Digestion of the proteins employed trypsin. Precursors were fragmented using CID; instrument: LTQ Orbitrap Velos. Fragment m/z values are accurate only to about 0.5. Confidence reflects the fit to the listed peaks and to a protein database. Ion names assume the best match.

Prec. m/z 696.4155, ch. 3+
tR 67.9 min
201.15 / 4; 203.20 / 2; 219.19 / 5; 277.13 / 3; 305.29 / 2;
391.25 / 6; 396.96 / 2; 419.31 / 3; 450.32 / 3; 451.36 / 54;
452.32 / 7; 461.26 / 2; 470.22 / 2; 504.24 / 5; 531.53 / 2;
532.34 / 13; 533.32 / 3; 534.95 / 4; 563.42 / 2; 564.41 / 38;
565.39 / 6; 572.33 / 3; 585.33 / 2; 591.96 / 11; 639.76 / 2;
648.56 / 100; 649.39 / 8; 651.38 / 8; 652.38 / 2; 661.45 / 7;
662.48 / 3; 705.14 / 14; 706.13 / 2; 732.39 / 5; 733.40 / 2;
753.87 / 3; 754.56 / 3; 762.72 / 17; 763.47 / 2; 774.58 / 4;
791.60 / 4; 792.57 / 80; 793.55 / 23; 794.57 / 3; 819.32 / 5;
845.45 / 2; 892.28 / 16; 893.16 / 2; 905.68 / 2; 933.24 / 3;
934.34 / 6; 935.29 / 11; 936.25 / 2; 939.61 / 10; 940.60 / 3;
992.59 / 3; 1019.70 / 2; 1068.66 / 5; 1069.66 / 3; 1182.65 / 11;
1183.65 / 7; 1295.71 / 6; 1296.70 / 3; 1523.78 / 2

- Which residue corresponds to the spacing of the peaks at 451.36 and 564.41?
  Subtraction gives 113.05, which matches the residue mass of leucine or isoleucine (L/I) (113.08).

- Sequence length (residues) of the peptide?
  12 amino acid residues.

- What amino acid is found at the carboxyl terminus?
  Lysine, i.e. K.

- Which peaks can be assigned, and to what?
  y1 at 451.36 | y2 at 564.41 | y4 at 792.57 | y5 at 905.68 | y6 at 1019.70 | b1 at 419.31 | b2 at 532.34 | b5 at 939.61 | b6 at 1068.66 | b6++ at 534.95 | b7 at 1182.65 | b7++ at 591.96 | b10 at 1523.78 | b10++ at 762.72 | a1 at 391.25 | a3 at 651.38 | y8++ or b8++ at 648.56 | y9++ or b9++ at 705.14 | y1 M+1 at 452.32 | b2 M+1 at 533.32 | y2 M+1 at 565.39 | y4 M+1 at 793.55 | b5 M+1 at 940.60 | b6 M+1 at 1069.66 | b7 M+1 at 1183.65

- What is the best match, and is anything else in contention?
  1. [iTRAQ8plex]-NLFIFENLIDLK[iTRAQ8plex] (99%)

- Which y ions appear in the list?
  y1, y2, y4, y5 and y6.